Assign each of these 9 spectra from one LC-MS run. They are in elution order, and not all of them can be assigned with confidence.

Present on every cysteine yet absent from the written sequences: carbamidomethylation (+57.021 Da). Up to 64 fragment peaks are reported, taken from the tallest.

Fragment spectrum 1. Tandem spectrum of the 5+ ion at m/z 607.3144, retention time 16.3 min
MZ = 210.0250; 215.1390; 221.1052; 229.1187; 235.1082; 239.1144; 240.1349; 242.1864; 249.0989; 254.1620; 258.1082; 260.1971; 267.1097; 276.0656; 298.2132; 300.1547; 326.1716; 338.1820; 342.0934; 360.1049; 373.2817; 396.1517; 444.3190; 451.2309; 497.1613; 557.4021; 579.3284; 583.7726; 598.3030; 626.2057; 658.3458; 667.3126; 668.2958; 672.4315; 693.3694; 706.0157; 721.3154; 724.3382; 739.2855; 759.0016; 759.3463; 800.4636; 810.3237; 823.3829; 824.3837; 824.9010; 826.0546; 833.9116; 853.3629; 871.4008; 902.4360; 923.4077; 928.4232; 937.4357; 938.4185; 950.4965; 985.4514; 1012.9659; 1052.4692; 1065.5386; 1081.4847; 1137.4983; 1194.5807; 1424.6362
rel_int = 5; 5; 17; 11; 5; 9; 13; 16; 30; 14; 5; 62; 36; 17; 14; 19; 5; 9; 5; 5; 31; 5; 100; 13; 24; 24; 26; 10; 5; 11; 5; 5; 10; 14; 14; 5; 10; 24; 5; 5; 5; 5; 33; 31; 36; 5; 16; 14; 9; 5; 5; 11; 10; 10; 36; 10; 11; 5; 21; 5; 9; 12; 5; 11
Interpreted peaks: 242.1864 [y2-H2O], 260.1971 [y2], 298.2132 [internal IAL], 300.1547 [internal DIA], 326.1716 [internal PLD], 342.0934 [internal EDD-H2O], 360.1049 [internal EDD], 373.2817 [y3], 396.1517 [internal EHE], 444.3190 [y4], 451.2309 [b4], 497.1613 [internal HEDD], 557.4021 [y5], 579.3284 [internal PRPLD], 583.7726 [b10++], 672.4315 [y6], 706.0157 [b18+++], 810.3237 [b7], 923.4077 [b8]
Proposed peptide: AIEHEDDLKDEKNPRPLDEDDIALLK with an M+1 precursor [0.90]
Molecular formula: C130H211N35O48 | Calculated monoisotopic mass: 3030.5146 Da | Intensity explained: 44% | From protein: AAA+ ATPase domain-containing protein (LOC100779787, A0A0R4J3N1) | Residues: 2-27 | Measured neutral mass: 3031.536 Da (M+1 peak) | Residues whose order the peaks leave open: A1-H4, E5-D7, K9-D10, E11-D18, E19-D20, L25-K26

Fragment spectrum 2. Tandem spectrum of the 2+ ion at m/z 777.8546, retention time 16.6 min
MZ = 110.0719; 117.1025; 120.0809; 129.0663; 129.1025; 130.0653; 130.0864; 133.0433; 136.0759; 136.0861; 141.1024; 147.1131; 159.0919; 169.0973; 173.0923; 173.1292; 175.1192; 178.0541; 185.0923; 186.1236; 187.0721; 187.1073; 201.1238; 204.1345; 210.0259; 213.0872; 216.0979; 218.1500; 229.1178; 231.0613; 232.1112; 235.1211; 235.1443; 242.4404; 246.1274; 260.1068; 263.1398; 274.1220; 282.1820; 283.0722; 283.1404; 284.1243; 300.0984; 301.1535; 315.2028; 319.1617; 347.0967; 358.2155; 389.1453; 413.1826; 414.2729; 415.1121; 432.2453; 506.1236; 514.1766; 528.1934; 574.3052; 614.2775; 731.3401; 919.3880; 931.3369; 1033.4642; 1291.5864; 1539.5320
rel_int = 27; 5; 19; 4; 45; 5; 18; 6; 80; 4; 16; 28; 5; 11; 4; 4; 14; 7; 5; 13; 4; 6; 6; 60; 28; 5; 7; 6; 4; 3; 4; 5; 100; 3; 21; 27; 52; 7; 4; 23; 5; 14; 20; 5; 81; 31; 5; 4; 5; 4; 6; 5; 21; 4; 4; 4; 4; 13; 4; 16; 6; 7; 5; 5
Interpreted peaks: 129.1025 [y1-H2O], 130.0864 [y1-NH3], 133.0433 [imm. C(cam)], 136.0759 [imm. Y], 141.1024 [internal PA-CO], 147.1131 [y1], 169.0973 [internal PA], 201.1238 [y2-NH3], 218.1500 [y2], 229.1178 [internal ID], 231.0613 [internal DD], 232.1112 [internal VC-CO], 235.1443 [a2], 246.1274 [internal CI-CO], 260.1068 [internal VC], 263.1398 [b2], 274.1220 [internal CI], 315.2028 [y3], 414.2729 [y4], 506.1236 [internal DDDC], 574.3052 [y5], 919.3880 [y8], 1291.5864 [y11]
Proposed peptide: YVVCIDDDCVPAK with an M+1 precursor [0.99]
Molecular formula: C66H104N16O23S2 | Calculated monoisotopic mass: 1552.6902 Da | Intensity explained: 57% | Measured neutral mass: 1553.695 Da (M+1 peak) | Residues whose order the peaks leave open: Y1-V2, V3-I5

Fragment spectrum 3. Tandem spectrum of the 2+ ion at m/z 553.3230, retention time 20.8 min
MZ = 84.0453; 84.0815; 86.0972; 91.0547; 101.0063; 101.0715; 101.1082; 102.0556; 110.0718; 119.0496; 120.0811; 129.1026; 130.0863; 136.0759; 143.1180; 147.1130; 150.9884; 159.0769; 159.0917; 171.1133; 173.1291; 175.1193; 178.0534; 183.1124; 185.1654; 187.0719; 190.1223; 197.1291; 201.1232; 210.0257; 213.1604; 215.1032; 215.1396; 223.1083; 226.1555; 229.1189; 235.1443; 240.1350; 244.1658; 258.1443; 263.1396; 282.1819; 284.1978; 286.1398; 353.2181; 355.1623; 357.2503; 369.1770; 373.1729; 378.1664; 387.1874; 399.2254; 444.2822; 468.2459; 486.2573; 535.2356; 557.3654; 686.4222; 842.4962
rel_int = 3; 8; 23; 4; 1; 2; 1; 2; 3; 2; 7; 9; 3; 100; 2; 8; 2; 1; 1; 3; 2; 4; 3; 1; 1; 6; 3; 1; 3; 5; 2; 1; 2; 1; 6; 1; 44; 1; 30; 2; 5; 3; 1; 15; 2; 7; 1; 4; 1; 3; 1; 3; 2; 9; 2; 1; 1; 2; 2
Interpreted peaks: 84.0815 [imm. K-NH3], 86.0972 [imm. L/I], 101.1082 [imm. K], 129.1026 [y1-H2O], 130.0863 [y1-NH3], 136.0759 [imm. Y], 143.1180 [internal AV-CO], 147.1130 [y1], 159.0769 [internal DA-CO], 171.1133 [internal AV], 173.1291 [internal LS-CO], 183.1124 [internal LS-H2O], 185.1654 [internal VL-CO], 187.0719 [internal DA], 201.1232 [internal LS], 213.1604 [internal VL], 215.1032 [internal VD], 226.1555 [y2-H2O], 235.1443 [a2], 244.1658 [y2], 263.1396 [b2], 284.1978 [internal AVL], 286.1398 [internal VDA], 357.2503 [y3], 378.1664 [b3], 399.2254 [internal DAVL], 444.2822 [y4], 557.3654 [y5], 842.4962 [y8]
Proposed peptide: YVDAVLSIPK with an M+1 precursor [0.99]
Molecular formula: C52H85N11O15 | Calculated monoisotopic mass: 1103.6227 Da | Intensity explained: 78% | From protein: UDP-arabinopyranose mutase (LOC100803287, C6TAB7) | Residues: 193-202 | Measured neutral mass: 1104.631 Da (M+1 peak) | Residues whose order the peaks leave open: Y1-V2, A4-V5

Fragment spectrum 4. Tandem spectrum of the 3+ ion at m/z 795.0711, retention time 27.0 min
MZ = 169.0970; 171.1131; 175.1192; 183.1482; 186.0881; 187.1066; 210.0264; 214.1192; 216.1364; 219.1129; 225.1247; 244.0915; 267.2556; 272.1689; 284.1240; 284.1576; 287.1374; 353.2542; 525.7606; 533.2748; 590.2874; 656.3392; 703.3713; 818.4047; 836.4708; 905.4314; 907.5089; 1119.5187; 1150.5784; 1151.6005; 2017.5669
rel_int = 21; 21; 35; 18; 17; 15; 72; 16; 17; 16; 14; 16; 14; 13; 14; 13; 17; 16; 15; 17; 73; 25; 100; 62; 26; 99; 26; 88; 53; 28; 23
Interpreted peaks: 169.0970 [internal VS-H2O], 171.1131 [b2], 175.1192 [y1], 186.0881 [internal AN], 187.1066 [internal VS], 244.0915 [internal NE], 287.1374 [y2-NH3], 533.2748 [y4], 590.2874 [y5], 703.3713 [y6], 818.4047 [y7], 836.4708 [b9], 905.4314 [y8], 907.5089 [b10], 1119.5187 [y10], 1150.5784 [b12]
Proposed peptide: GLLTASHGVANEIDVSDLGTQER with an M+1 precursor [0.99]
Molecular formula: C99H164N30O38 | Calculated monoisotopic mass: 2381.1823 Da | Intensity explained: 69% | From protein: ABC transporter domain-containing protein (LOC100777295, I1M5P5) | Residues: 58-80 | Measured neutral mass: 2382.191 Da (M+1 peak) | Residues whose order the peaks leave open: G1-L2, L3-V9, N11-E12, D14-V15, T20-E22

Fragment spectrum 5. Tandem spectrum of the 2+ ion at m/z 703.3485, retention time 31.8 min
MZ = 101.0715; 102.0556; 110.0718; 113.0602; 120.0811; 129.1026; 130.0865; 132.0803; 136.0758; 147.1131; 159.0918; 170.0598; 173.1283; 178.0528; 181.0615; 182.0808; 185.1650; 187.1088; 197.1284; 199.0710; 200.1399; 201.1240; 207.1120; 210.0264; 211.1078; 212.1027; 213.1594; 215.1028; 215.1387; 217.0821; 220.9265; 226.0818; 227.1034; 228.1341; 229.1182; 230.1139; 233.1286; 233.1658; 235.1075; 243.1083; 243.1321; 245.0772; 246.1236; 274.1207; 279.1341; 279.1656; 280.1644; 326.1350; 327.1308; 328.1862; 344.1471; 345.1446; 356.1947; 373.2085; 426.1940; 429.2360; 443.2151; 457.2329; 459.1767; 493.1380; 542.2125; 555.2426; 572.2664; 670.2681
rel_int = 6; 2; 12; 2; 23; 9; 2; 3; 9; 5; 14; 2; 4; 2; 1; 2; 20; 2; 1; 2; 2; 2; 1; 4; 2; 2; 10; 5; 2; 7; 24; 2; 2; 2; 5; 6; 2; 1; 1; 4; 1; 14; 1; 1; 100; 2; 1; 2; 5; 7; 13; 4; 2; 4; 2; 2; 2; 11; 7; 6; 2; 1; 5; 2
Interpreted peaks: 101.0715 [imm. Q], 102.0556 [imm. E], 136.0758 [imm. Y], 182.0808 [y1], 185.1650 [a2], 213.1594 [b2], 279.1341 [y2], 326.1350 [internal VDE-H2O], 328.1862 [b3], 344.1471 [internal VDE], 356.1947 [internal QNL], 429.2360 [a4], 443.2151 [internal VDEV], 457.2329 [b4]
Proposed peptide: LVDEVDTQNLPY [0.45]
Measured neutral mass: 1404.682 Da

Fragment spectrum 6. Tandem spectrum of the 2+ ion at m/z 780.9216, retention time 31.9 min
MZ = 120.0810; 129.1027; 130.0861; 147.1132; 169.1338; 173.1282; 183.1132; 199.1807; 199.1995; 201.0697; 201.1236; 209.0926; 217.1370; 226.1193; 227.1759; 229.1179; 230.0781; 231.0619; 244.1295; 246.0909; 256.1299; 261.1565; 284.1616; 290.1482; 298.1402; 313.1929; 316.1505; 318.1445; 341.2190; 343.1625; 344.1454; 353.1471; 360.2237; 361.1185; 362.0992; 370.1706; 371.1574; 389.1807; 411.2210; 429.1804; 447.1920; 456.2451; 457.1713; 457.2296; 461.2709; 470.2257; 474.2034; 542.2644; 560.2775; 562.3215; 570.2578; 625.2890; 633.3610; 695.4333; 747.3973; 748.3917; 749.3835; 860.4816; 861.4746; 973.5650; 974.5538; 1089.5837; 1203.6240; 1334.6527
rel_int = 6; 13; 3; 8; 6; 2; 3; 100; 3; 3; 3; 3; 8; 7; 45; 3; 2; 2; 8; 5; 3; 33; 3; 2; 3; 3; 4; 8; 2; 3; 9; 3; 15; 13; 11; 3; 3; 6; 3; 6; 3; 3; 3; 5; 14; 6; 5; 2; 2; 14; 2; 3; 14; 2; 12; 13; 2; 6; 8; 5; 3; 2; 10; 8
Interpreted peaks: 129.1027 [y1-H2O], 130.0861 [y1-NH3], 147.1132 [y1], 173.1282 [internal TV-CO], 183.1132 [internal TV-H2O], 199.1807 [a2], 201.1236 [internal TV], 227.1759 [b2], 229.1179 [internal DL], 230.0781 [internal ND], 244.1295 [y2-NH3], 246.0909 [internal MN], 261.1565 [y2], 343.1625 [internal NDL], 360.2237 [y3], 361.1185 [internal MND], 456.2451 [internal NDLL], 457.2296 [internal DLLN(deam)], 461.2709 [y4], 474.2034 [internal IMND], 562.3215 [y5], 570.2578 [b5-NH3], 633.3610 [y6], 748.3917 [y7], 861.4746 [y8], 974.5538 [y9], 1089.5837 [y10], 1203.6240 [y11], 1334.6527 [y12]
Proposed peptide: LIMNDLLN(deam)ATTVNK [0.90]; or LIMN(deam)DLLNATTVNK [0.05]
The peaks do not settle the modification site.
Molecular formula: C67H117N17O23S | Calculated monoisotopic mass: 1559.8229 Da | Intensity explained: 70% | Measured neutral mass: 1559.829 Da | Residues whose order the peaks leave open: none

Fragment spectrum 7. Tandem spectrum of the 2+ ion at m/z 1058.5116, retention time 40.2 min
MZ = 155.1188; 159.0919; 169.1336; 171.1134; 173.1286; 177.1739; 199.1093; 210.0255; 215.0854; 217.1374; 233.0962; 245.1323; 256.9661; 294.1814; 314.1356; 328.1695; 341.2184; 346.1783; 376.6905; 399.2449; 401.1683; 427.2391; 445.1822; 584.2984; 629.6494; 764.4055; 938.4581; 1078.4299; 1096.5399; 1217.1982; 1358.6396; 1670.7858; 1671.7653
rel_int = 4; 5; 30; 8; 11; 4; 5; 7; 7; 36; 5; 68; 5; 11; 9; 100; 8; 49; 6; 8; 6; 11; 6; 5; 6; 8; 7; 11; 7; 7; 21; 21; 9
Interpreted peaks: 159.0919 [imm. W], 171.1134 [internal PT-CO], 199.1093 [internal PT], 215.0854 [internal MT-H2O], 217.1374 [a2], 233.0962 [internal MT], 245.1323 [b2], 294.1814 [y2], 314.1356 [internal PTD], 328.1695 [b3-H2O], 346.1783 [b3], 401.1683 [internal PTDS], 427.2391 [b4-H2O], 445.1822 [internal SGNW], 764.4055 [y6], 938.4581 [y8], 1096.5399 [y10], 1670.7858 [y16]
Proposed peptide: LMTVPTDSSSSASSGNWLFK with an M+1 precursor [0.90]
Molecular formula: C92H143N23O32S | Calculated monoisotopic mass: 2113.9990 Da | Intensity explained: 72% | From protein: 26S proteasome non-ATPase regulatory subunit 2 homolog (LOC100777078, I1LS70) | Residues: 381-400 | Measured neutral mass: 2115.009 Da (M+1 peak) | Residues whose order the peaks leave open: L1-M2, P5-S10, S11-A12, G15-L18, F19-K20

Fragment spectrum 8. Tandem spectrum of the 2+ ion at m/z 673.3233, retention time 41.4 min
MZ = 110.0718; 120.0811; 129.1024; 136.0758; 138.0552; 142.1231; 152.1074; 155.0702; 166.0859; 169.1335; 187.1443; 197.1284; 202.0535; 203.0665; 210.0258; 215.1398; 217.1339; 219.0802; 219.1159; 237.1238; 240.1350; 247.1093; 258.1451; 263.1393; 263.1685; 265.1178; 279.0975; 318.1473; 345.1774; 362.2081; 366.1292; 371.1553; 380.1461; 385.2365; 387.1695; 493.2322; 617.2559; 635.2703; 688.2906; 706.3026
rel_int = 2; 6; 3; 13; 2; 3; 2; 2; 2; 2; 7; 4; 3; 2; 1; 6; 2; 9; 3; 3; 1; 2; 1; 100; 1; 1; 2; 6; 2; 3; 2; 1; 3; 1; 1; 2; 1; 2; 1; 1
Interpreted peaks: 120.0811 [imm. F], 136.0758 [imm. Y], 166.0859 [y1], 187.1443 [a2], 197.1284 [b2-H2O], 203.0665 [internal DS], 215.1398 [b2], 219.0802 [internal AM(ox)], 219.1159 [internal M(ox)V-CO], 237.1238 [internal TY-CO], 240.1350 [internal SVA-H2O], 247.1093 [internal M(ox)V], 258.1451 [internal SVA], 263.1393 [y2], 265.1178 [internal TY], 279.0975 [internal YD], 318.1473 [internal VAM(ox)], 345.1774 [internal SSVA], 362.2081 [y3], 366.1292 [internal YDS], 380.1461 [internal TYD], 493.2322 [b4]
Proposed peptide: LTYDSSVAM(ox)VPF [0.60]
Measured neutral mass: 1344.632 Da

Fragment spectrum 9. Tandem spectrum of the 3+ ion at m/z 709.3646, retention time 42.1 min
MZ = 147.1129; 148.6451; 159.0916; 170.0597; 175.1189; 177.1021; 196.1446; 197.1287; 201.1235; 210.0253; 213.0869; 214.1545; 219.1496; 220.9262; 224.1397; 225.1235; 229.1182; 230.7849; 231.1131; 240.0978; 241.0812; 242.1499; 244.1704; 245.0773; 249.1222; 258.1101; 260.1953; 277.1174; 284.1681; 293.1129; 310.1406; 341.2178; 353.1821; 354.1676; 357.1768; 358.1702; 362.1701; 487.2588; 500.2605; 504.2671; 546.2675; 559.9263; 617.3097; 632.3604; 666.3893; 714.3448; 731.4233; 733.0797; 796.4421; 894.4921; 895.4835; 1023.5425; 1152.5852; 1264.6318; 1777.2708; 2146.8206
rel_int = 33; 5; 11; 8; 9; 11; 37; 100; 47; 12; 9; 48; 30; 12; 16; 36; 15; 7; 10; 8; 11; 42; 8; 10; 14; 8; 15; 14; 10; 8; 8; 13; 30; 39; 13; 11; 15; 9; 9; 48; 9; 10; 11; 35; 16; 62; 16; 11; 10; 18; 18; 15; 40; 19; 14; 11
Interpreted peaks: 147.1129 [y1], 201.1235 [internal DI-CO], 214.1545 [a2], 224.1397 [b2-H2O], 225.1235 [b2-NH3], 229.1182 [internal DI], 240.0978 [internal QE-H2O], 242.1499 [b2], 245.0773 [internal DE], 249.1222 [internal EF-CO], 258.1101 [internal QE], 260.1953 [y2], 277.1174 [internal EF], 293.1129 [internal EY], 353.1821 [b3-H2O], 354.1676 [b3-NH3], 357.1768 [internal DIQ], 362.1701 [internal FVD], 504.2671 [y4], 632.3604 [y5], 714.3448 [b6-H2O], 731.4233 [y6], 894.4921 [y7], 1023.5425 [y8], 1152.5852 [y9]
Proposed peptide: QLEFVDIQEEYVKDELK with an M+1 precursor [0.99]
Molecular formula: C96H149N21O33 | Calculated monoisotopic mass: 2124.0627 Da | Intensity explained: 58% | From protein: 26S proteasome regulatory subunit 6B homolog (LOC100820353, I1LLZ2) | Residues: 45-61 | Measured neutral mass: 2125.072 Da (M+1 peak) | Residues whose order the peaks leave open: Q1-L2, E3-Q8, D14-E15

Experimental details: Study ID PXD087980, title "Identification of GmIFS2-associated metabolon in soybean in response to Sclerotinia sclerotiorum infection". Organism of origin: Glycine max. Stem protein extract; anti-GFP magnetic bead co-IP; on-bead trypsin digestion; HLB cleanup; Easy-nLC 1000 C18 nano-LC, 150 min gradient; Q Exactive top-10 DDA, m/z 300–2000. Sample conditions: strain: Williams 82; material: stem; genotype: GmIFS2-YFP transgenic; treatment: Sclerotinia sclerotiorum infection; extract: anti-GFP co-immunoprecipitation. The enzyme used for digestion was trypsin. The instrument was Q Exactive.